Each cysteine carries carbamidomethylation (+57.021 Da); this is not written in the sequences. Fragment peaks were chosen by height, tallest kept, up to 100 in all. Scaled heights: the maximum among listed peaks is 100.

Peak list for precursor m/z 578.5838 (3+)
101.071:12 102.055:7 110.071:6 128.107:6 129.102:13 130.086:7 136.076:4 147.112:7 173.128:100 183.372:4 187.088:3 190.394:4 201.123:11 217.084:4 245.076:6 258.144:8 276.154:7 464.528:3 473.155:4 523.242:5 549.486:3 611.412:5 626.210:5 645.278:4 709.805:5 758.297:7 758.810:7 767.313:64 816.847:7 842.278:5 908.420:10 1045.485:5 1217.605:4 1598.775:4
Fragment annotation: 147.112: y_1; 276.154: y_2; 908.420: y_8; 1045.485: y_9; 523.242: y_9++; 645.278: y_11++; 709.805: y_12++; 767.313: y_13++; 816.847: y_14++; 201.123: b_2; 129.102: y_1-H2O; 130.086: y_1-NH3; 258.144: y_2-H2O; 173.128: a_2; 217.084: int. SE; 245.076: int. DE; 102.055: E immonium; 110.071: H immonium
Candidate sequences:
1. TVDEDEHSEISSEEK: very strong
Formula: C69H108N18O34; Precursor mass error: +1.2 ppm; Intensity explained: 78%; Bond coverage: 8 of 14; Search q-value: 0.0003; Source protein: Uncharacterized protein (LOC112275049, A0A2K1IMV6); Location: 351-365

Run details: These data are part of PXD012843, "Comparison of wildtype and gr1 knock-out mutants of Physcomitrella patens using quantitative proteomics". Sample origin: Physcomitrium patens. Recorded for this sample: material: protonema; treatment: high light; time: 1 h; mixed genotypes: wild type background (plastid roGFP2 sensor line) and gr1 knockout. Proteolysis: trypsin. Spectra were recorded on Q Exactive using HCD fragmentation.